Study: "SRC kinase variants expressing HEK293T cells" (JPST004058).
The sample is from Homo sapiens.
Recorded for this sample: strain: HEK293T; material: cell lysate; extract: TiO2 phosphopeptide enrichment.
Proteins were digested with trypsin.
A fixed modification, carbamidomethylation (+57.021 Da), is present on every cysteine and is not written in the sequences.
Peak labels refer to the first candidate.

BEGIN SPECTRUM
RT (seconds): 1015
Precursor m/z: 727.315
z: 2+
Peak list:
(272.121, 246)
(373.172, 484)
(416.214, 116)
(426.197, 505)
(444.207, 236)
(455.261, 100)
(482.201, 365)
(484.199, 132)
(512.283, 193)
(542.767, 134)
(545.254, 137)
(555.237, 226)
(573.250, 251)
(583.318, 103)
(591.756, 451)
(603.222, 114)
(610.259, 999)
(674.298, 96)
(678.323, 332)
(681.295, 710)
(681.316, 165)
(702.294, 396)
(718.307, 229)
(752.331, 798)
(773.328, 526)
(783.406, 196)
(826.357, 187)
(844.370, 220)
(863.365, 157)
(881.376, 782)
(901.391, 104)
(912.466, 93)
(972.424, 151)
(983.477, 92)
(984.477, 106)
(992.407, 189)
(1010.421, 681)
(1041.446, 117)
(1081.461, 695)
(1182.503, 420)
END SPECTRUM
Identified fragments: y4 = 482.201; y6 +GA = 610.259; y7 +A = 681.295; y8 +A = 752.331; y9 +E = 881.376; y10 +E = 1010.421; y11 +A = 1081.461; y12 +T = 1182.503; y12²⁺ = 591.756; b3 +GDV = 272.121; b4 +T = 373.172; b5 +A = 444.207; b6 +E = 573.250; b7 +E = 702.294; b8 +A = 773.328; b9 +A = 844.370; b10 +G = 901.391; b11 +A = 972.424; y5-H3PO4 = 455.261; y6-H3PO4 = 512.283; y7-H3PO4 = 583.318; y9-H3PO4 = 783.406; y9-H2O = 863.365; y10-H2O = 992.407; y11-H3PO4 = 983.477; y12-H3PO4²⁺ = 542.767; b5-H2O = 426.197; b6-H2O = 555.237; b9-H2O = 826.357; b12-H3PO4 = 1041.446; a5 = 416.214; a6 = 545.254; a7 = 674.298; precursor-H3PO4²⁺ = 678.323; precursor-H2O²⁺ = 718.307; y11-H3PO4+i = 984.477
Ranking:
1) GDVTAEEAAGAS(+79.97)PAK (prob. 99%)
PTMs: phosphorylation on S12
Calculated mass: 1452.6134 Da
Bonds covered: 9 of 14
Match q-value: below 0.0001
Observed mass: 1452.615 Da
Order taken from the database: G1-V3, S12-K15